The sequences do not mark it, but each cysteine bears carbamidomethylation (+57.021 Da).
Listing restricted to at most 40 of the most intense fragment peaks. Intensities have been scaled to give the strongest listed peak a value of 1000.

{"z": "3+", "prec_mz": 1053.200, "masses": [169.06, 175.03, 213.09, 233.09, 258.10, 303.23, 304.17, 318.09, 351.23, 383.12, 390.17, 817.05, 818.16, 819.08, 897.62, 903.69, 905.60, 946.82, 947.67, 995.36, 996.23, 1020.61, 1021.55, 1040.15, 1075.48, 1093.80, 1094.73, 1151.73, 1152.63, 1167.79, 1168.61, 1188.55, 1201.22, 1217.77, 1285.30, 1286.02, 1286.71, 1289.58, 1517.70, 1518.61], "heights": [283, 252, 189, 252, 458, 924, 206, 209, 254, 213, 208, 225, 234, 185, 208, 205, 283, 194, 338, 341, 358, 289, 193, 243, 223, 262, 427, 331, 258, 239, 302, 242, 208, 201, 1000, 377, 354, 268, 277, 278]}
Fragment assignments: none made
Best candidate: no reliable match
Measured neutral mass: 3156.578 Da

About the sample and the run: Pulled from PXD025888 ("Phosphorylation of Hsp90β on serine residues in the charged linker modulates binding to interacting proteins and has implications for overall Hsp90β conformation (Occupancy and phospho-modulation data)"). Source species: Homo sapiens. The spectra were recorded on Orbitrap Fusion. MS2 resolution: low (0.5 m/z tolerance).